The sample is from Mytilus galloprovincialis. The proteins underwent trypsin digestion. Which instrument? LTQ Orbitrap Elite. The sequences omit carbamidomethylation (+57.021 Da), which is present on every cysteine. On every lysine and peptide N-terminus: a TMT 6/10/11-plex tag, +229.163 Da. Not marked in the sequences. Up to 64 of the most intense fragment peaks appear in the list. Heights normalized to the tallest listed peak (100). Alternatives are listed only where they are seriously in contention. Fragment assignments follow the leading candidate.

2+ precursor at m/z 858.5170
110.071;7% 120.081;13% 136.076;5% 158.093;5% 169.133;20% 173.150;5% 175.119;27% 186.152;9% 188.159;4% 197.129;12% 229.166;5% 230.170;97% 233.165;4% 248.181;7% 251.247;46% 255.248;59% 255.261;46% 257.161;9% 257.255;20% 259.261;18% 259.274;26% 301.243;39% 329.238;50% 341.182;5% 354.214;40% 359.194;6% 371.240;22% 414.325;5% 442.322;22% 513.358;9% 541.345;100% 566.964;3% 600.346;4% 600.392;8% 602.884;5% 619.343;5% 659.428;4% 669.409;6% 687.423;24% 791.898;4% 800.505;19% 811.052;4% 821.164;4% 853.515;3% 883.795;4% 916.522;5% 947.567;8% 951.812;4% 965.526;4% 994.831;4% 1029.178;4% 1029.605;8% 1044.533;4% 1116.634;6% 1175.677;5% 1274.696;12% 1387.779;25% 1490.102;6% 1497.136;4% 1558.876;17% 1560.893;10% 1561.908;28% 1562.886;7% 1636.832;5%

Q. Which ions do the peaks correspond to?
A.
| m/z | ion |
|---|---|
| 175.119 | y1 +R |
| 371.240 | y3 +PV |
| 541.345 | y5 +GI |
| 916.522 | y8 +FID |
| 1029.605 | y9 +I |
| 1116.634 | y10 +S |
| 1274.696 | y12 +AS |
| 1387.779 | y13 +I |
| 329.238 | b1 +V |
| 442.322 | b2 +I |
| 513.358 | b3 +A |
| 600.392 | b4 +S |
| 687.423 | b5 +S |
| 800.505 | b6 +I |
| 947.567 | b7 +F |
| 1175.677 | b9 +ID |
| 158.093 | y1-NH3 |
| 257.161 | y2-NH3 |
| 354.214 | y3-NH3 |
| 669.409 | b5-H2O |
| 301.243 | a1 |
| 414.325 | a2 |
| 659.428 | a5 |
| 169.133 | int. PV-CO |
| 197.129 | int. PV |
| 359.194 | int. IASS |
| 120.081 | immonium F |
| 230.170 | intact tag |

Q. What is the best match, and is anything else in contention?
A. VIASSIFIDGIPVR (confident)

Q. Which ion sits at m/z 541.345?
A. The peak at m/z 541.345 is the ion y5, which here means the last 5 residues (GIPVR), charge 1+.

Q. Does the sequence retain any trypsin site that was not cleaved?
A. There are none.

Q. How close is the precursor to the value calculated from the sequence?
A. m/z (calc) = 858.5165; error = +0.6 ppm.

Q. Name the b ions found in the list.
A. b1, b2, b3, b4, b5, b6, b7 and b9.